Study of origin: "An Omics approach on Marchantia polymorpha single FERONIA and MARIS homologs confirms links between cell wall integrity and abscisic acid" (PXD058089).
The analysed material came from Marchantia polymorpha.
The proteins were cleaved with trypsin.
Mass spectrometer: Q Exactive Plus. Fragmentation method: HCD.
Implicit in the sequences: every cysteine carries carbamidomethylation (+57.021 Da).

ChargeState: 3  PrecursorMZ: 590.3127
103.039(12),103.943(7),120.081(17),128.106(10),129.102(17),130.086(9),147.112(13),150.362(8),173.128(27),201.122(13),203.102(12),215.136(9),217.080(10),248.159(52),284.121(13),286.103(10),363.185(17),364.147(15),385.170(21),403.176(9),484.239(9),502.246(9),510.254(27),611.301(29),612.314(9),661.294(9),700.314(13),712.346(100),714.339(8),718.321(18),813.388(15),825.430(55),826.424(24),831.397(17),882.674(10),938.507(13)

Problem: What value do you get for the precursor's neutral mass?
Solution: By the relation M = (m/z − 1.00728) × 3, M is 1767.916 Da.

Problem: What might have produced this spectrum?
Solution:
- VTDSVTDLLITTFDTK, probability 99%

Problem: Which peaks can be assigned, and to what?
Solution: [(712.346, "y6"), (825.430, "y7"), (248.159, "y2"), (611.301, "y5"), (510.254, "y4"), (173.128, "a2"), (826.424, "y15-18^2+"), (385.170, "b4-18"), (718.321, "b7"), (831.397, "b8"), (363.185, "y3"), (120.081, "imm(F)"), (129.102, "y1-18"), (813.388, "b8-18"), (364.147, "int TFD"), (700.314, "b7-18"), (201.122, "b2"), (938.507, "y8"), (147.112, "y1"), (203.102, "int TT"), (217.080, "int TD"), (403.176, "b4"), (484.239, "b5-18"), (130.086, "y1-17"), (502.246, "b5"), (215.136, "int IT")]